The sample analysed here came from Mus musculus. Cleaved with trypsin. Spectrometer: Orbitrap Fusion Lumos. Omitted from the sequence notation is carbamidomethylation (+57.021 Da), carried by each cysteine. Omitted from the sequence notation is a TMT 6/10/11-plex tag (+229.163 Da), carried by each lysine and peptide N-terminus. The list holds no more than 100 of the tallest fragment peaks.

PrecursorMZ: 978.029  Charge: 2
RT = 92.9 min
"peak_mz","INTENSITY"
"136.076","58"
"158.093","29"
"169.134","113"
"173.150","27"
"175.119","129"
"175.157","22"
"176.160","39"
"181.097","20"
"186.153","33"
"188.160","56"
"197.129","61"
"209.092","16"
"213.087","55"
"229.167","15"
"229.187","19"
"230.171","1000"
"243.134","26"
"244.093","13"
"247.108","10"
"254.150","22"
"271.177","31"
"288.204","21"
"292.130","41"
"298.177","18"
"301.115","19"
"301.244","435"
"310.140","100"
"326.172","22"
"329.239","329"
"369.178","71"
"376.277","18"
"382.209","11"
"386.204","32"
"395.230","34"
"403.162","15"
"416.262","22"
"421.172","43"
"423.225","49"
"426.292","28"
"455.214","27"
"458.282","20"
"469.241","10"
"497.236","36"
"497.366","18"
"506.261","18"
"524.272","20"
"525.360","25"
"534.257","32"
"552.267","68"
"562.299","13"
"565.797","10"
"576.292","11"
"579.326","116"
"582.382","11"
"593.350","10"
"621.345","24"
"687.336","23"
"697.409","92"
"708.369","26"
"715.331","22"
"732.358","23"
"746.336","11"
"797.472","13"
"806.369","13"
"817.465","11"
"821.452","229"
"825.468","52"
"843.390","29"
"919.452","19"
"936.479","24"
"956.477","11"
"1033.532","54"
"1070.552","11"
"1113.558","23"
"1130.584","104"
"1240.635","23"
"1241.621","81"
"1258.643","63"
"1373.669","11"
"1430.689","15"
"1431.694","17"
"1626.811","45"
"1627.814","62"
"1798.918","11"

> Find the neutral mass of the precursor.
1954.043 Da, which is the difference m/z − 1.00728 multiplied by 2.

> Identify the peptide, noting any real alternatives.
VPVGDQPPDIEYQIR
Confidence in the match: 99%

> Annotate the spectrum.
136.076 (Y immonium), 158.093 (y1-NH3), 169.134 (int PV-CO), 175.119 (y1), 197.129 (int PV), 213.087 (int PD), 230.171 (tag ion), 243.134 (int IE), 244.093 (int DQ), 254.150 (int PVG), 271.177 (y2-NH3), 288.204 (y2), 292.130 (int YQ), 301.115 (int GDQ), 301.244 (a1), 310.140 (int PPD), 326.172 (int PDI), 329.239 (b1), 369.178 (int PVGD), 403.162 (int EYQ-H2O), 416.262 (y3), 421.172 (int EYQ), 423.225 (int PPDI), 426.292 (b2), 455.214 (int PDIE), 497.236 (int PVGDQ), 497.366 (a3), 525.360 (b3), 534.257 (int IEYQ), 552.267 (int PPDIE), 562.299 (y4-NH3), 565.797 (y9++), 579.326 (y4), 582.382 (b4), 687.336 (y11++), 697.409 (b5), 708.369 (y5), 715.331 (int PPDIEY), 746.336 (int PDIEYQ), 797.472 (a6), 821.452 (y6), 825.468 (b6), 919.452 (y7-NH3), 936.479 (y7), 1033.532 (y8), 1113.558 (y9-NH3), 1130.584 (y9), 1240.635 (y10-H2O), 1241.621 (y10-NH3), 1258.643 (y10), 1373.669 (y11), 1430.689 (y12), 1431.694 (y12 iso1), 1626.811 (y14), 1627.814 (y14 iso1)

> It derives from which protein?
Dynamin-3 (Dnm3, Q8BZ98), residues 143 to 157.